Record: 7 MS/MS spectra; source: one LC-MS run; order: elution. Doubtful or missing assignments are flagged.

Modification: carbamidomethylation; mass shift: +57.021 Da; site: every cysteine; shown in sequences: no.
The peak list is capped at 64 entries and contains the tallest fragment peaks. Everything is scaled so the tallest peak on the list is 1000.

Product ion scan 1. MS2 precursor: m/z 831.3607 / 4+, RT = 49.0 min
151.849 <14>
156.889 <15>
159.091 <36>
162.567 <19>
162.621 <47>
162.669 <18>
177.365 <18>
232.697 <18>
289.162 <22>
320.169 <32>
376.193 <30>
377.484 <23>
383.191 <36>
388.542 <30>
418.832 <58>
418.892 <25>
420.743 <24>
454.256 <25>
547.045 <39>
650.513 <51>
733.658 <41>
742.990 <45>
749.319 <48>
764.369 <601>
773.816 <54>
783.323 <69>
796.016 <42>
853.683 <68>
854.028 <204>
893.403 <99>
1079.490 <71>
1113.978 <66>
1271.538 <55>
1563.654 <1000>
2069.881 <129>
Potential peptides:
- RGRPGDRYESMSGGGYDNNSSWEPYQSGGR | 60%
- another sequence or form | 40%
Fragment ions:
151.849 <14> = unknown
156.889 <15> = unknown
159.091 <36> = imm(W)
162.567 <19> = unknown
162.621 <47> = unknown
162.669 <18> = unknown
177.365 <18> = unknown
232.697 <18> = unknown
289.162 <22> = y3
320.169 <32> = b6 2+
376.193 <30> = y4
377.484 <23> = unknown
383.191 <36> = unknown
388.542 <30> = unknown
418.832 <58> = unknown
418.892 <25> = unknown
420.743 <24> = unknown
454.256 <25> = unknown
547.045 <39> = unknown
650.513 <51> = unknown
733.658 <41> = unknown
742.990 <45> = unknown
749.319 <48> = unknown
764.369 <601> = y7
773.816 <54> = unknown
783.323 <69> = unknown
796.016 <42> = unknown
853.683 <68> = unknown
854.028 <204> = unknown
893.403 <99> = y8
1079.490 <71> = y9
1113.978 <66> = unknown
1271.538 <55> = unknown
1563.654 <1000> = unknown
2069.881 <129> = b19

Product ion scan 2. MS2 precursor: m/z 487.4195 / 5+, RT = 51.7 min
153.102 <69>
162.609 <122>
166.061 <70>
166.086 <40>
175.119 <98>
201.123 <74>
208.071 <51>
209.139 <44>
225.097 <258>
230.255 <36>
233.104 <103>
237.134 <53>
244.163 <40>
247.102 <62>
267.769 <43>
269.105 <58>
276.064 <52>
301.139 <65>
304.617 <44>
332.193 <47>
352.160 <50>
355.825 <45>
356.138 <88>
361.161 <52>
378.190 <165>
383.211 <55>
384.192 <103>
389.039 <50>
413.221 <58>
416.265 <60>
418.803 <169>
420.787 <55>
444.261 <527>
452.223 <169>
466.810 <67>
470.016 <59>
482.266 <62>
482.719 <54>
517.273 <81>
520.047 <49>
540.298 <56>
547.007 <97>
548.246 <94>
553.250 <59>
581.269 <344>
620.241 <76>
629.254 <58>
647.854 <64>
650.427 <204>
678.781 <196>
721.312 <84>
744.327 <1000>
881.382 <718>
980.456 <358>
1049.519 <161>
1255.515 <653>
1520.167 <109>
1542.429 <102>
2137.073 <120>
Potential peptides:
- SHMHDLKDITCDVHYENYR | 99%
Modified residues: only the fixed ones; Monoisotopic mass: 2432.0638 Da; Order taken from the database: K7-D8, N17-Y18
Fragment ions:
153.102 <69> = unknown
162.609 <122> = unknown
166.061 <70> = unknown
166.086 <40> = unknown
175.119 <98> = y1
201.123 <74> = unknown
208.071 <51> = unknown
209.139 <44> = internal VH-CO
225.097 <258> = b2
230.255 <36> = unknown
233.104 <103> = unknown
237.134 <53> = internal VH
244.163 <40> = unknown
247.102 <62> = b4 2+
267.769 <43> = unknown
269.105 <58> = internal HM
276.064 <52> = internal CD
301.139 <65> = unknown
304.617 <44> = b5 2+
332.193 <47> = unknown
352.160 <50> = internal DVH
355.825 <45> = unknown
356.138 <88> = b3
361.161 <52> = b6 2+
378.190 <165> = unknown
383.211 <55> = unknown
384.192 <103> = unknown
389.039 <50> = unknown
413.221 <58> = unknown
416.265 <60> = unknown
418.803 <169> = unknown
420.787 <55> = unknown
444.261 <527> = unknown
452.223 <169> = y3
466.810 <67> = unknown
470.016 <59> = y18 5+
482.266 <62> = unknown
482.719 <54> = b8 2+
517.273 <81> = unknown
520.047 <49> = unknown
540.298 <56> = unknown
547.007 <97> = unknown
548.246 <94> = y8 2+
553.250 <59> = unknown
581.269 <344> = y4
620.241 <76> = unknown
629.254 <58> = unknown
647.854 <64> = unknown
650.427 <204> = unknown
678.781 <196> = y10 2+
721.312 <84> = b6
744.327 <1000> = y5
881.382 <718> = y6
980.456 <358> = y7
1049.519 <161> = unknown
1255.515 <653> = y9
1520.167 <109> = unknown
1542.429 <102> = unknown
2137.073 <120> = unknown

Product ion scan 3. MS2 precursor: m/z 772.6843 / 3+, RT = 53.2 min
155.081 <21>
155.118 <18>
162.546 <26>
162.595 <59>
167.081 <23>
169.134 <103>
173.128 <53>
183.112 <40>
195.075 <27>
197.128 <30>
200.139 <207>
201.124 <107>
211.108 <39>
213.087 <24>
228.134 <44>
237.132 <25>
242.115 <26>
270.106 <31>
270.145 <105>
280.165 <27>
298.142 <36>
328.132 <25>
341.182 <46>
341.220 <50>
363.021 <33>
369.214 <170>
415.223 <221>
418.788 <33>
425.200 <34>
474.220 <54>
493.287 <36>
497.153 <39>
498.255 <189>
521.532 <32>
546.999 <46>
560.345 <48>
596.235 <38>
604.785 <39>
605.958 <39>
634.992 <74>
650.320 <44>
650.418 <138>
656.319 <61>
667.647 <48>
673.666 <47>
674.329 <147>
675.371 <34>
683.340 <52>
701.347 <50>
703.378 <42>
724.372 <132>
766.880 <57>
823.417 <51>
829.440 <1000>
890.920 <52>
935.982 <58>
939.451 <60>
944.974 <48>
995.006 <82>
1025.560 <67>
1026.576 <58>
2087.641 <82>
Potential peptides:
- VTAS[Phospho]PVTSGETT[Phospho]PVPGDGVEKK | 45%
- VTAS[Phospho]PVTSGET[Phospho]TPVPGDGVEKK | 15%
- VTAS[Phospho]PVTS[Phospho]GETTPVPGDGVEKK | 10%
- VTAS[Phospho]PVT[Phospho]SGETTPVPGDGVEKK | 10%
- another sequence or form | 20%
The peaks do not settle the modification site.
Source protein: LOW QUALITY PROTEIN: A-kinase anchor protein 12b (akap12b, A0A6P6RMI2)
Fragment ions, taking the likeliest candidate:
155.081 <21> = unknown
155.118 <18> = unknown
162.546 <26> = unknown
162.595 <59> = unknown
167.081 <23> = unknown
169.134 <103> = unknown
173.128 <53> = a2
183.112 <40> = b2-H2O
195.075 <27> = unknown
197.128 <30> = unknown
200.139 <207> = unknown
201.124 <107> = b2
211.108 <39> = unknown
213.087 <24> = unknown
228.134 <44> = unknown
237.132 <25> = unknown
242.115 <26> = unknown
270.106 <31> = unknown
270.145 <105> = unknown
280.165 <27> = unknown
298.142 <36> = unknown
328.132 <25> = unknown
341.182 <46> = b4-H3PO4
341.220 <50> = unknown
363.021 <33> = unknown
369.214 <170> = unknown
415.223 <221> = y8 2+
418.788 <33> = unknown
425.200 <34> = unknown
474.220 <54> = unknown
493.287 <36> = unknown
497.153 <39> = unknown
498.255 <189> = unknown
521.532 <32> = unknown
546.999 <46> = unknown
560.345 <48> = y5
596.235 <38> = unknown
604.785 <39> = unknown
605.958 <39> = unknown
634.992 <74> = unknown
650.320 <44> = unknown
650.418 <138> = unknown
656.319 <61> = unknown
667.647 <48> = unknown
673.666 <47> = unknown
674.329 <147> = unknown
675.371 <34> = y6
683.340 <52> = unknown
701.347 <50> = unknown
703.378 <42> = unknown
724.372 <132> = unknown
766.880 <57> = unknown
823.417 <51> = unknown
829.440 <1000> = y8
890.920 <52> = y17 2+
935.982 <58> = unknown
939.451 <60> = y18 2+
944.974 <48> = unknown
995.006 <82> = unknown
1025.560 <67> = y10
1026.576 <58> = unknown
2087.641 <82> = unknown

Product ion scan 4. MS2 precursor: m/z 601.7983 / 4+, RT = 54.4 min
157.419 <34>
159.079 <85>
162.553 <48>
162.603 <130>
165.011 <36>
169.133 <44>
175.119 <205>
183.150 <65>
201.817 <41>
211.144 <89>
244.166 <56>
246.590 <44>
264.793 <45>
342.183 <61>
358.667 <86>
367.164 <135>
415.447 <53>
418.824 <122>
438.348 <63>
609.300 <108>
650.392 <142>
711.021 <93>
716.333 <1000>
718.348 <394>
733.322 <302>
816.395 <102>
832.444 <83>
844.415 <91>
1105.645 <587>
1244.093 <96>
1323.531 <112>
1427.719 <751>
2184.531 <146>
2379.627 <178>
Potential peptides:
- ICANHHIMPLMELKPNAGSDR | 90%
Modified residues: only the fixed ones; Monoisotopic mass: 2403.1610 Da; Source protein: Ran-specific GTPase-activating protein (LOC113075824, A0A6P6N5E0); Order taken from the database: I1-C2, A3-H6, I7-M8, P9-L10, M11-L13, P15-D20
Fragment ions:
157.419 <34> = unknown
159.079 <85> = unknown
162.553 <48> = unknown
162.603 <130> = unknown
165.011 <36> = unknown
169.133 <44> = unknown
175.119 <205> = y1
183.150 <65> = internal PL-CO
201.817 <41> = unknown
211.144 <89> = internal PL
244.166 <56> = unknown
246.590 <44> = unknown
264.793 <45> = unknown
342.183 <61> = internal IMP
358.667 <86> = y7 2+
367.164 <135> = b6 2+
415.447 <53> = unknown
418.824 <122> = unknown
438.348 <63> = unknown
609.300 <108> = y11 2+
650.392 <142> = unknown
711.021 <93> = y19 3+
716.333 <1000> = y7
718.348 <394> = unknown
733.322 <302> = b6
816.395 <102> = unknown
832.444 <83> = unknown
844.415 <91> = y8
1105.645 <587> = unknown
1244.093 <96> = unknown
1323.531 <112> = unknown
1427.719 <751> = y13
2184.531 <146> = unknown
2379.627 <178> = unknown

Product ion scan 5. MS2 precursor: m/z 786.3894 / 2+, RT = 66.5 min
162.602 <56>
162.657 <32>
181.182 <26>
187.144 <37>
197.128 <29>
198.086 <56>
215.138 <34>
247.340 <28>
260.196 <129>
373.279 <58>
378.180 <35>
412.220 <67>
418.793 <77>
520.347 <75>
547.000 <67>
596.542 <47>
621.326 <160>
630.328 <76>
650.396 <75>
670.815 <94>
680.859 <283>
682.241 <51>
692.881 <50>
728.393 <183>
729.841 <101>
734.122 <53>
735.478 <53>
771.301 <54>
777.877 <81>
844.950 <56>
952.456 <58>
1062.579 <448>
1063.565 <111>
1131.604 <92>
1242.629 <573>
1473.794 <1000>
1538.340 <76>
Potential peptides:
- ITQS[Phospho]PDDSKFLLK | 99%
Modified residues: phosphorylation on S4; Monoisotopic mass: 1570.7644 Da; Source protein: LOW QUALITY PROTEIN: phosphatidylinositide phosphatase SAC2-like (LOC113112693, A0A6P6QM93); Order taken from the database: Q3-S4, P5-D7, S8-K9, L12-K13
Fragment ions:
162.602 <56> = unknown
162.657 <32> = unknown
181.182 <26> = unknown
187.144 <37> = a2
197.128 <29> = b2-H2O
198.086 <56> = unknown
215.138 <34> = b2
247.340 <28> = unknown
260.196 <129> = y2
373.279 <58> = y3
378.180 <35> = unknown
412.220 <67> = b4-H3PO4
418.793 <77> = unknown
520.347 <75> = y4
547.000 <67> = unknown
596.542 <47> = unknown
621.326 <160> = unknown
630.328 <76> = y11-H3PO4 2+
650.396 <75> = unknown
670.815 <94> = unknown
680.859 <283> = y12-H3PO4 2+
682.241 <51> = unknown
692.881 <50> = unknown
728.393 <183> = unknown
729.841 <101> = y12 2+
734.122 <53> = unknown
735.478 <53> = y6
771.301 <54> = unknown
777.877 <81> = precursor-NH3 2+
844.950 <56> = unknown
952.456 <58> = unknown
1062.579 <448> = y9
1063.565 <111> = unknown
1131.604 <92> = y10-H3PO4
1242.629 <573> = unknown
1473.794 <1000> = unknown
1538.340 <76> = unknown

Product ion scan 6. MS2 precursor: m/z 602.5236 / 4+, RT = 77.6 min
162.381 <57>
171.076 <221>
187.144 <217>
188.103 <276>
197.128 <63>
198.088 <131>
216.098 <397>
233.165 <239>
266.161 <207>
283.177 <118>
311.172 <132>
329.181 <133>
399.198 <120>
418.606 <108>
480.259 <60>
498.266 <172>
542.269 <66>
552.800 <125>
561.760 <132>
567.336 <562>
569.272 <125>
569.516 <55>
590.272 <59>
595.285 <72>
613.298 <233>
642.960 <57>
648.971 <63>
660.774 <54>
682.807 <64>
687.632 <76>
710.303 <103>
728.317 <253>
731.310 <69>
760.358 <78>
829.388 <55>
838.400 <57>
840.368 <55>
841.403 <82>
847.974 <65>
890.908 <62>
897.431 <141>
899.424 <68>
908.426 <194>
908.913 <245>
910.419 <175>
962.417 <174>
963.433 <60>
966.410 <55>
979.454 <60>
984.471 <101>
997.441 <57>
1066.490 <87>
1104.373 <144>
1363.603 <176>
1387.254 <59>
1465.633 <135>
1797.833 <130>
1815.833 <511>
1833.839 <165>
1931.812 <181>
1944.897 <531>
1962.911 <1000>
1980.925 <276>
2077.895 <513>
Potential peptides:
- NTLFGTFHVAHSSS[Phospho]LDDVDHK | 55%
- NTLFGTFHVAHSS[Phospho]SLDDVDHK | 20%
- NTLFGTFHVAHS[Phospho]SSLDDVDHK | 15%
The peaks do not settle the modification site.
Fragment ions, taking the likeliest candidate:
162.381 <57> = unknown
171.076 <221> = unknown
187.144 <217> = unknown
188.103 <276> = a2
197.128 <63> = unknown
198.088 <131> = b2-H2O
216.098 <397> = b2
233.165 <239> = unknown
266.161 <207> = y2-H2O
283.177 <118> = unknown
311.172 <132> = b3-H2O
329.181 <133> = b3
399.198 <120> = y3
418.606 <108> = unknown
480.259 <60> = y4-H2O
498.266 <172> = y4
542.269 <66> = unknown
552.800 <125> = unknown
561.760 <132> = unknown
567.336 <562> = unknown
569.272 <125> = unknown
569.516 <55> = unknown
590.272 <59> = unknown
595.285 <72> = y5-H2O
613.298 <233> = y5
642.960 <57> = unknown
648.971 <63> = unknown
660.774 <54> = unknown
682.807 <64> = unknown
687.632 <76> = unknown
710.303 <103> = y6-H2O
728.317 <253> = y6
731.310 <69> = unknown
760.358 <78> = unknown
829.388 <55> = unknown
838.400 <57> = y15-H3PO4 2+
840.368 <55> = b15 2+
841.403 <82> = y7
847.974 <65> = unknown
890.908 <62> = unknown
897.431 <141> = unknown
899.424 <68> = unknown
908.426 <194> = unknown
908.913 <245> = unknown
910.419 <175> = y8-H3PO4
962.417 <174> = unknown
963.433 <60> = unknown
966.410 <55> = y17 2+
979.454 <60> = unknown
984.471 <101> = unknown
997.441 <57> = y9-H3PO4
1066.490 <87> = unknown
1104.373 <144> = unknown
1363.603 <176> = unknown
1387.254 <59> = unknown
1465.633 <135> = unknown
1797.833 <130> = unknown
1815.833 <511> = unknown
1833.839 <165> = y17-H3PO4
1931.812 <181> = y17
1944.897 <531> = unknown
1962.911 <1000> = unknown
1980.925 <276> = y18-H3PO4
2077.895 <513> = unknown

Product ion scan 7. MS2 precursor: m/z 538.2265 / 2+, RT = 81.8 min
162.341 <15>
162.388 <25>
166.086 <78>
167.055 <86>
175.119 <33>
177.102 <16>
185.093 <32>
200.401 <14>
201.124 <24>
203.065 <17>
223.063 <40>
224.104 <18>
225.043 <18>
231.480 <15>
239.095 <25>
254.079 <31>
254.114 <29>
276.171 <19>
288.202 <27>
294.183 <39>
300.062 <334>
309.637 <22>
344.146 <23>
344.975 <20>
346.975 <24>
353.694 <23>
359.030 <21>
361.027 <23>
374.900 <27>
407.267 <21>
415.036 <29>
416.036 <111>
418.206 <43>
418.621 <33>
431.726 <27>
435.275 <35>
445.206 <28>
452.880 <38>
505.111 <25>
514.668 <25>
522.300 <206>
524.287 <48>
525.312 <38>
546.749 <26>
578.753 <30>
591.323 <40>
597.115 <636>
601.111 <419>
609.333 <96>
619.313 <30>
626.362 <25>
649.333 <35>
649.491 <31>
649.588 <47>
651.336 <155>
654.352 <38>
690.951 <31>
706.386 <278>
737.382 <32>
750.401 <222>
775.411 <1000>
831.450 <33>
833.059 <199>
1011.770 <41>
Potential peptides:
- DSS[Phospho]PSSFLR | 95%
Modified residues: phosphorylation on S3; Monoisotopic mass: 1074.4383 Da; Source protein: Neurabin-1 (LOC113109118, A0A6P6Q5N5); Order taken from the database: D1-S2
Fragment ions:
162.341 <15> = unknown
162.388 <25> = unknown
166.086 <78> = unknown
167.055 <86> = unknown
175.119 <33> = y1
177.102 <16> = unknown
185.093 <32> = unknown
200.401 <14> = unknown
201.124 <24> = unknown
203.065 <17> = b2
223.063 <40> = unknown
224.104 <18> = unknown
225.043 <18> = unknown
231.480 <15> = unknown
239.095 <25> = unknown
254.079 <31> = unknown
254.114 <29> = unknown
276.171 <19> = unknown
288.202 <27> = y2
294.183 <39> = unknown
300.062 <334> = unknown
309.637 <22> = unknown
344.146 <23> = unknown
344.975 <20> = unknown
346.975 <24> = unknown
353.694 <23> = y6 2+
359.030 <21> = unknown
361.027 <23> = unknown
374.900 <27> = unknown
407.267 <21> = unknown
415.036 <29> = unknown
416.036 <111> = unknown
418.206 <43> = unknown
418.621 <33> = unknown
431.726 <27> = y8-H3PO4 2+
435.275 <35> = y3
445.206 <28> = unknown
452.880 <38> = unknown
505.111 <25> = unknown
514.668 <25> = unknown
522.300 <206> = y4
524.287 <48> = unknown
525.312 <38> = unknown
546.749 <26> = unknown
578.753 <30> = unknown
591.323 <40> = y5-H2O
597.115 <636> = unknown
601.111 <419> = unknown
609.333 <96> = y5
619.313 <30> = unknown
626.362 <25> = unknown
649.333 <35> = unknown
649.491 <31> = unknown
649.588 <47> = unknown
651.336 <155> = unknown
654.352 <38> = unknown
690.951 <31> = unknown
706.386 <278> = y6
737.382 <32> = unknown
750.401 <222> = unknown
775.411 <1000> = y7-H3PO4
831.450 <33> = unknown
833.059 <199> = unknown
1011.770 <41> = unknown

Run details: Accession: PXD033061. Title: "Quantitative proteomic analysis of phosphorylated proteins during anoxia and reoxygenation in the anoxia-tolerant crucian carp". The biological material was derived from Carassius carassius. Brain tissue lysed, acetone-precipitated, reduced, alkylated and trypsin-digested; phosphopeptides enriched on TiO2; nano-LC C18 50 cm, 180 min gradient; Q Exactive data-dependent top-10 HCD, label-free quantitation. Sample conditions: material: brain; extract: phosphopeptides (TiO2 enrichment). Peptides were generated by digestion with trypsin. Data were collected on Q Exactive.